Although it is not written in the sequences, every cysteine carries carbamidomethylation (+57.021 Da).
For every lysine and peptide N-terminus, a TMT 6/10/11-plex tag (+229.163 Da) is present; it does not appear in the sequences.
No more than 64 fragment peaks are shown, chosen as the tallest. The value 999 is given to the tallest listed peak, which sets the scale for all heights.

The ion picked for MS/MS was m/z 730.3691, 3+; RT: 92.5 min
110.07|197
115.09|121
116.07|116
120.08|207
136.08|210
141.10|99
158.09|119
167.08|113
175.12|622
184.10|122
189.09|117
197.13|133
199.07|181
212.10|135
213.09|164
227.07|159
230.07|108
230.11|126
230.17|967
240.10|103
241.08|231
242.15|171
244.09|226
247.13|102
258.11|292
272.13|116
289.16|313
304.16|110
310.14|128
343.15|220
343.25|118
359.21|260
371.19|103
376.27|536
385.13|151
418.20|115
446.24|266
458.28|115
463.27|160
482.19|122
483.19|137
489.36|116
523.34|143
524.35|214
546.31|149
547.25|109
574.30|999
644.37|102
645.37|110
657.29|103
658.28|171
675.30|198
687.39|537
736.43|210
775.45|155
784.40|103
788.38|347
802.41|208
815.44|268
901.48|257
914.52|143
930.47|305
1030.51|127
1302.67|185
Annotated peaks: 175.12 (y1), 289.16 (y2), 418.20 (y3), 547.25 (y4), 675.30 (y5), 901.48 (y7), 1030.51 (y8), 359.21 (b1), 446.24 (b2), 574.30 (b3), 687.39 (b4), 815.44 (b5), 930.47 (b6), 158.09 (y1-NH3), 272.13 (y2-NH3), 657.29 (y5-H2O), 658.28 (y5-NH3), 546.31 (a3), 212.10 (internal TQ-H2O), 230.11 (internal TQ), 240.10 (internal QE-H2O), 242.15 (internal QL), 244.09 (internal QD), 258.11 (internal QE), 371.19 (internal QEL), 230.17 (tag ion)
Match: ESQLQDTQELLQEENR [firm, 99%]
Modified residues: only the fixed ones
Cleavages seen: 13 of 15
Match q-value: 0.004
Taxon: Homo sapiens
Peptide ends: one end was not made by the enzyme

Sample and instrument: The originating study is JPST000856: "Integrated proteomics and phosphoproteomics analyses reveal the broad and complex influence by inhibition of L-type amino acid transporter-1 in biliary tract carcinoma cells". Taxon: Homo sapiens. Recorded for this sample: strain: KKU-213; material: biliary tract cancer cells; extract: whole proteome. The protein sample was treated with trypsin for digestion. Which instrument? Q Exactive.